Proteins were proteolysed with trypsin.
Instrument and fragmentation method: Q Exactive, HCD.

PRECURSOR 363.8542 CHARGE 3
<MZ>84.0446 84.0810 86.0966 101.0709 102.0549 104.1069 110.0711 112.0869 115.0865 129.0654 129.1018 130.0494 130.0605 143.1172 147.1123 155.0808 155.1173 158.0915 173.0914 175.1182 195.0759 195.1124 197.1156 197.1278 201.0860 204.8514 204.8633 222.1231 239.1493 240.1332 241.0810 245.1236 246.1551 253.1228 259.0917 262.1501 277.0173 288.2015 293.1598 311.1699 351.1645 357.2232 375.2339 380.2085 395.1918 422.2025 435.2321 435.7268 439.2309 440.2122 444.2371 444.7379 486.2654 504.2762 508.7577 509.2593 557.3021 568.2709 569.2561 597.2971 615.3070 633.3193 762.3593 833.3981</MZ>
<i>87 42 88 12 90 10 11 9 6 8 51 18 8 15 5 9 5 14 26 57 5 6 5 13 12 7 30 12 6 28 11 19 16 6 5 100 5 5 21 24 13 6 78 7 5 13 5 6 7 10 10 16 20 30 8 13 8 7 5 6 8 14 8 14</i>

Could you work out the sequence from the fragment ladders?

At charge 3+, a precursor m/z of 363.8542 gives a neutral mass of 1088.541 Da.

Beginning at water plus a proton (19.018), read the y ions from the C-terminus:
y1 175.1182: +156.1004 = R
y2 262.1501: +87.0319 = S
y3 375.2339: +113.0838 = L/I
y4 504.2762: +129.0423 = E
y5 633.3193: +129.0431 = E
y6 762.3593: +129.0400 = E
y7 833.3981: +71.0388 = A
Step from the final y ion to the whole peptide (MH+): 256.15 = a gap that could be K + Q

From these steps alone: [256.15]AEEELSR. I and L are not distinguished.

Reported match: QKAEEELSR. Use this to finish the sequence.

The gap of 256.15 is QK, calculated 256.154.
Total: 1088.546 Da calculated, 1088.541 Da from the precursor.

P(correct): 99%
Interpreted peaks: 175.1182 y1, 262.1501 y2, 375.2339 y3, 504.2762 y4, 633.3193 y5, 762.3593 y6, 833.3981 y7, 158.0915 y1-NH3, 245.1236 y2-NH3, 357.2232 y3-H2O, 486.2654 y4-H2O, 615.3070 y5-H2O, 239.1493 b2-H2O, 240.1332 b2-NH3, 311.1699 b3-NH3, 439.2309 b4-H2O, 440.2122 b4-NH3, 568.2709 b5-H2O, 569.2561 b5-NH3, 101.0709 a1, 173.0914 int AE-CO, 201.0860 int AE, 241.0810 int EE-H2O, 259.0917 int EE, 84.0446 E-H2O immonium, 84.0810 K-NH3 immonium, 86.0966 L/I immonium, 102.0549 E immonium, 112.0869 R-NH3 immonium